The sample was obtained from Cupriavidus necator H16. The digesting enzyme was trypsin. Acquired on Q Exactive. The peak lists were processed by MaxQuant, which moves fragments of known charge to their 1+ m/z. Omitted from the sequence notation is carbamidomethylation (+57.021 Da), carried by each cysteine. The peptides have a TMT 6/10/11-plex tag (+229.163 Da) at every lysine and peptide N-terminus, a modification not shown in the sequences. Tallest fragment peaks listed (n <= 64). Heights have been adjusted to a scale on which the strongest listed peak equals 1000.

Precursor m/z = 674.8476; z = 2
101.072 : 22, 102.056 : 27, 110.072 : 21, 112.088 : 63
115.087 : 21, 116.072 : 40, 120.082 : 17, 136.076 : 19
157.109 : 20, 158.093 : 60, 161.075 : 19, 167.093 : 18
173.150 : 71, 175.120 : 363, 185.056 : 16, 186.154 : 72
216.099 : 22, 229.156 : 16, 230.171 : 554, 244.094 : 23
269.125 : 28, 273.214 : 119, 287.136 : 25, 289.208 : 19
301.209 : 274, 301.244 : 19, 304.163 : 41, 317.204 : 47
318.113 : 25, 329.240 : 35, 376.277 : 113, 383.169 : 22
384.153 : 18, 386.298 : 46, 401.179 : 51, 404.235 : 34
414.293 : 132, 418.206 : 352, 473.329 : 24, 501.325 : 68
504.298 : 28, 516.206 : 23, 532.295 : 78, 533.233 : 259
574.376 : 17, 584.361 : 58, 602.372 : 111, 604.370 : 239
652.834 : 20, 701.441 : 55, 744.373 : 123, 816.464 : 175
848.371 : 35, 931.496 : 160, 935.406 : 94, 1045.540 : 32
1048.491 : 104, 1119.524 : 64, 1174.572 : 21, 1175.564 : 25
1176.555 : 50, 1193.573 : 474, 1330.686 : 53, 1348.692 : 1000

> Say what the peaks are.
102.06: E immonium, 112.09: R-NH3 immonium, 157.11: y1-H2O, 158.09: y1-NH3, 175.12: y1, 216.10: internal NE-CO, 230.17: tag ion, 244.09: internal NE, 273.21: a1, 287.14: y2-NH3, 301.21: b1, 304.16: y2, 386.30: a2, 401.18: y3-NH3, 414.29: b2, 418.21: y3, 473.33: a3, 501.33: b3, 516.21: y4-NH3, 533.23: y4, 574.38: a4, 584.36: b4-H2O, 602.37: b4, 701.44: b5, 816.46: b6, 848.37: y7, 931.50: b7, 935.41: y8, 1045.54: b8, 1048.49: y9, 1174.57: b9, 1348.69: precursor

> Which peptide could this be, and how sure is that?
ALSTVDDNER [99%]